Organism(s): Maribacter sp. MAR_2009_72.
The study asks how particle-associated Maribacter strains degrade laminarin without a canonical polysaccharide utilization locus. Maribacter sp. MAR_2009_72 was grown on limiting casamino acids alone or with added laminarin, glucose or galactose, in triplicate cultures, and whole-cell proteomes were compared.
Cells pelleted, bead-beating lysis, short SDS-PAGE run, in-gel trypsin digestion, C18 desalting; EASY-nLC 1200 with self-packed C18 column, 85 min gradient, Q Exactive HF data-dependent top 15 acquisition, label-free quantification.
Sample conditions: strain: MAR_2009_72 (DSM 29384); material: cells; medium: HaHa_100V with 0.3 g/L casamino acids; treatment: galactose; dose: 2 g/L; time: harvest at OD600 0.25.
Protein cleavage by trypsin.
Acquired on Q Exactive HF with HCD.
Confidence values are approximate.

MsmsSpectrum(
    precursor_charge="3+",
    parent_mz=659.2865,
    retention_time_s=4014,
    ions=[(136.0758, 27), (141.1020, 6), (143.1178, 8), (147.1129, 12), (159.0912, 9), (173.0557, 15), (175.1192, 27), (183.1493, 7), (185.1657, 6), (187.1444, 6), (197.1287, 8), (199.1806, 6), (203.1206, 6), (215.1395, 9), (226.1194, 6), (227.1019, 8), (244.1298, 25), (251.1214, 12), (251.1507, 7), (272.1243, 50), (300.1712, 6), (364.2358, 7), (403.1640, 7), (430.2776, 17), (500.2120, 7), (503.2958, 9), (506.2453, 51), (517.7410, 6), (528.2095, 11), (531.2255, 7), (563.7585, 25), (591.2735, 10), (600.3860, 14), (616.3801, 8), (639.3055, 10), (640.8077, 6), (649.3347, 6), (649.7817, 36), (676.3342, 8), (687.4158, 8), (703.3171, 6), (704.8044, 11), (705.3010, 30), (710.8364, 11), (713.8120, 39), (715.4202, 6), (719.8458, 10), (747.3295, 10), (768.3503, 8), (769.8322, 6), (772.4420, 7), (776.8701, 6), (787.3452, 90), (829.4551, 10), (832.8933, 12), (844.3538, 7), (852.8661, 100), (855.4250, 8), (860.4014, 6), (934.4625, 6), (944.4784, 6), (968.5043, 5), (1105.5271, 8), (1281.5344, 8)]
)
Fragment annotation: y1 +R = 175.1192, y4 +FWM = 639.3055, y5 +E = 768.3503, y7++ +SR = 506.2453, y8++ +D = 563.7585, y10++ +GD = 649.7817, y11++ +Q = 713.8120, y12++ +F = 787.3452, y13++ +M = 852.8661, b2 +DG = 173.0557, b3 +V = 272.1243, b4 +M = 403.1640, y10-NH3 = 1281.5344, y11-H2O++ = 704.8044, y11-NH3++ = 705.3010, y13-NH3++ = 844.3538, a3 = 244.1298, immonium W = 159.0912
Hits:
1. DGVMFQGDDSREFWMR 99%
Precursor mass error: +1.2 ppm
Share of listed intensity explained: 59%
Cleavages seen: 10 of 15
Neutral mass: 1974.838 Da
Order taken from the database: D1-G2, G7-D8, S10-R11, F13-M15